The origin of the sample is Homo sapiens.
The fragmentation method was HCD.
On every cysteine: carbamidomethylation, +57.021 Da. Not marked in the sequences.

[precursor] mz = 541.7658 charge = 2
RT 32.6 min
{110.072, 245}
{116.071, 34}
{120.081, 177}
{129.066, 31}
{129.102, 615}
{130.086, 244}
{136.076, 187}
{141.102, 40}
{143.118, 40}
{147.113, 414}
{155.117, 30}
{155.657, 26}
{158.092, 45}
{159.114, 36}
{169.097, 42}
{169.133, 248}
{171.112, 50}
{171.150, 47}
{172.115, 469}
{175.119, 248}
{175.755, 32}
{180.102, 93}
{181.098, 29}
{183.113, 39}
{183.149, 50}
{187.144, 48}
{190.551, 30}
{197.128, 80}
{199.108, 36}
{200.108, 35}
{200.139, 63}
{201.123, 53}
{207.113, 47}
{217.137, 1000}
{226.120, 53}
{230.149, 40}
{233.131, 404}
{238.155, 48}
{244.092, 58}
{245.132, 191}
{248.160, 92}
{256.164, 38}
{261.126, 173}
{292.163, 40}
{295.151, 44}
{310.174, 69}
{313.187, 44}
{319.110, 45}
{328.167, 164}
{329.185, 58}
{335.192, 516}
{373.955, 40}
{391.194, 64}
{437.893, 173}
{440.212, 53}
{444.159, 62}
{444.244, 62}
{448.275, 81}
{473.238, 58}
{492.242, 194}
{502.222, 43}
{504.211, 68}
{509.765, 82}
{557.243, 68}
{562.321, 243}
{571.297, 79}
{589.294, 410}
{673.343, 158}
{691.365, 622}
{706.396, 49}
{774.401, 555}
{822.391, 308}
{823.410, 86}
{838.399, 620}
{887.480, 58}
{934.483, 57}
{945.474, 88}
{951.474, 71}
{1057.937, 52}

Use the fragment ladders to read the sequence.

From precursor m/z 541.7658 and charge 2+, the neutral mass comes to 1081.517 Da.

The y ladder begins at 19.018 (water plus a proton) and is read from the C-terminus:
y1 147.113: +128.095 = K
y2 248.160: +101.047 = T
y3 335.192: +87.032 = S
y4 448.275: +113.083 = L/I
y5 562.321: +114.046 = N
y6 691.365: +129.044 = E
y7 838.399: +147.034 = M(+15.99)
y8 951.474: +113.075 = L/I
From the end of the y ladder to the whole peptide (MH+): 131.05 = M

Match = MLM[+15.9949]ENISTK, mass (calc.) = 1081.515 Da. The steps do not tell L from I, so the letters chosen there are not shown by the ladders.

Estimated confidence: firm, 98%
Marked peaks:
- 129.102: y1-H2O
- 130.086: y1-NH3
- 147.113: y1
- 217.137: a2
- 230.149: y2-H2O
- 245.132: b2
- 248.160: y2
- 328.167: b3-CH4SO
- 335.192: y3
- 448.275: y4
- 504.211: internal-LM[+15.9949]EN
- 509.765: precursor-CH4SO^2
- 562.321: y5
- 691.365: y6
- 774.401: y7-CH4SO
- 838.399: y7
- 887.480: y8-CH4SO
- 951.474: y8